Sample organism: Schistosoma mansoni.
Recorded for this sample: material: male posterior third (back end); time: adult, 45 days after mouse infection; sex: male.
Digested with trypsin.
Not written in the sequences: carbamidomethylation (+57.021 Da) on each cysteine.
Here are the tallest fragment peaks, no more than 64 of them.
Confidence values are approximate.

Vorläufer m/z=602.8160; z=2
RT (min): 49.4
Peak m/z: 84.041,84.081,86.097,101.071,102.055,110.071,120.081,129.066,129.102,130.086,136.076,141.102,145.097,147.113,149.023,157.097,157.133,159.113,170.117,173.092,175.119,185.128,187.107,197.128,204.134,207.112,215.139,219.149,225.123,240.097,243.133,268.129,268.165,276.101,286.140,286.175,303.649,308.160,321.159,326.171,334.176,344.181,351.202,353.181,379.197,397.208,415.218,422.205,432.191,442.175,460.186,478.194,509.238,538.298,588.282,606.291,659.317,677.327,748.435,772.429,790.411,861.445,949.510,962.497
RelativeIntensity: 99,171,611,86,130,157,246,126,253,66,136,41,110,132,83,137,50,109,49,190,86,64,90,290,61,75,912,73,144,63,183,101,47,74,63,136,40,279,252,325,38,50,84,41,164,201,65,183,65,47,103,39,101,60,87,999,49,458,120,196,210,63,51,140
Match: TLAEIEEMLR (confidence 99%)
Calculated mass: 1203.6169 Da
Mass error: +0.4 ppm
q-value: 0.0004
Source protein: Pcd6 interacting protein-related (A0A3Q0KIV8)
Position in protein: 422-431
Organism: Schistosoma mansoni
Observed mass: 1203.617 Da
Order not shown by the fragments: T1-L2, E6-L9
Labelled peaks: [(175.12, "y1"), (677.33, "y5"), (790.41, "y6"), (215.14, "b2"), (286.18, "b3"), (415.22, "b4"), (659.32, "y5-18"), (197.13, "b2-18"), (268.17, "b3-18"), (397.21, "b4-18"), (86.10, "L/I immonium"), (102.06, "E immonium")]